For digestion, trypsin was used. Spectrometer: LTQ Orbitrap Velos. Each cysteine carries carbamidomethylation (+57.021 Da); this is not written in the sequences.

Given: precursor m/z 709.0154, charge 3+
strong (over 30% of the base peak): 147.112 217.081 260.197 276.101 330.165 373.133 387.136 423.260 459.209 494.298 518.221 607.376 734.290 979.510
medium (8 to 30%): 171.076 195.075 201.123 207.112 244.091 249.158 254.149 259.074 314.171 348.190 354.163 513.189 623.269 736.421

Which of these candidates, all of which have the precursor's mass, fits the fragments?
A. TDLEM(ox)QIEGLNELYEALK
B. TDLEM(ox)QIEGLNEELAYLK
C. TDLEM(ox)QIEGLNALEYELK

Answer: B (TDLEM(ox)QIEGLNEELAYLK). Matches (b and y ions) = 8 for A, 11 for B and 7 for C.

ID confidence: very strong, 99%
Peak identities: 147.112 (y1), 260.197 (y2), 423.260 (y3), 494.298 (y4), 607.376 (y5), 736.421 (y6), 979.510 (y8), 217.081 (b2), 330.165 (b3), 459.209 (b4), 734.290 (b6), 244.091 (internal NE), 276.101 (internal M(ox)Q), 314.171 (internal ELA), 348.190 (internal LAY), 373.133 (internal NEE)